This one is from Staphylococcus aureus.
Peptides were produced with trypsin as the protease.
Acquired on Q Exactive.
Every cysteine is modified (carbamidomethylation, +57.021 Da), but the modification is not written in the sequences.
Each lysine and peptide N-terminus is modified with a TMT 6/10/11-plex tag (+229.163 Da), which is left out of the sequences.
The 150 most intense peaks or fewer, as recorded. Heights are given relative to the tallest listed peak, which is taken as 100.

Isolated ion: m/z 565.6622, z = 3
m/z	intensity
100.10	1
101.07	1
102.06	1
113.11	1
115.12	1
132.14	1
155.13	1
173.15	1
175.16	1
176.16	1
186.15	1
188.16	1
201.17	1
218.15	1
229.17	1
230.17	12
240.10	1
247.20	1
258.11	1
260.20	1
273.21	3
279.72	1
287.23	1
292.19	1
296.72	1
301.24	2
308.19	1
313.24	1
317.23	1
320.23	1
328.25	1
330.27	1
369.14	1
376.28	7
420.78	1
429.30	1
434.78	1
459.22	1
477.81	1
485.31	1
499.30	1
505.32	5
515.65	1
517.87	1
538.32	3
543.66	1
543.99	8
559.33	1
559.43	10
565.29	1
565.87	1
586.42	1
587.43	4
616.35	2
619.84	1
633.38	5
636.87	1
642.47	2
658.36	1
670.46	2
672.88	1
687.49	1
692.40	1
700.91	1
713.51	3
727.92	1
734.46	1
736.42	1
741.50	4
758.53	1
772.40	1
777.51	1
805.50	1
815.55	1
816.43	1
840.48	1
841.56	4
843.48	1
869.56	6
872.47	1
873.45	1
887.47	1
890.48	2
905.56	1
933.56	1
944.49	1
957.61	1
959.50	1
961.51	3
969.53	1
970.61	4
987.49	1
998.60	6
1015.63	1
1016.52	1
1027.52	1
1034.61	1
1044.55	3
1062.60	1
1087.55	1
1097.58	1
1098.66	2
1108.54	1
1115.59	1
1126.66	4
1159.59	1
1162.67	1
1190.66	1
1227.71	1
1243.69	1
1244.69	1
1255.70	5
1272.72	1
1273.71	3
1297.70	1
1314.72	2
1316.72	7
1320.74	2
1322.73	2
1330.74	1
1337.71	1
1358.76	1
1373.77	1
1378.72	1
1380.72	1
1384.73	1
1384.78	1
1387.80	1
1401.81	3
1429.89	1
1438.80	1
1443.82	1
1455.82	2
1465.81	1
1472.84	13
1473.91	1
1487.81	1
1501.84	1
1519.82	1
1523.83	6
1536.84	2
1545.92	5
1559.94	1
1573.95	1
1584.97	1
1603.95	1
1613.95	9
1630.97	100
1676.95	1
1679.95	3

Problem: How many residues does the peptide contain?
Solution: Peptide length = 8 residues.

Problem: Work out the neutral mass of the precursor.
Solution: Multiplying (m/z − 1.00728) by 3 gives a neutral mass of 1693.965 Da.

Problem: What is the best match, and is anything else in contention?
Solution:
#1 KM(ox)AQEQEK, probability 0.99

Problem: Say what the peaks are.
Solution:
230.17  whole tag
559.43  a1+
376.28  y1+
998.60  b5-CH4SO+
869.56  b4-CH4SO+
633.38  y3+
505.32  y2+
1255.70  b7-CH4SO+
1126.66  b6-CH4SO+
587.43  b1+
741.50  b3-CH4SO+
1044.55  y7-CH4SO+
961.51  y6+
670.46  b2-CH4SO+
890.48  y5+
616.35  y3-NH3+
1062.60  b5+
933.56  b4+
777.51  a3+
873.45  y5-NH3+
1190.66  b6+
734.46  b2+
872.47  y5-H2O+
905.56  a4+
101.07  Q immonium
805.50  b3+
944.49  y6-NH3+
1034.61  a5+
308.19  y3-H2O++
1162.67  a6+
1108.54  y7+
102.06  E immonium

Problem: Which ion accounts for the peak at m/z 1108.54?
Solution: m/z 1108.54 is y7+: the last 7 residues (MAQEQEK), charge 1+.

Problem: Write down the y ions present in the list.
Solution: y1, y2, y3, y5, y6 and y7.

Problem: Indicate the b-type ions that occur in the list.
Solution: b1, b2, b3, b4, b5 and b6.

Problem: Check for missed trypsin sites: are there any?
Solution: The count is 1, after K1.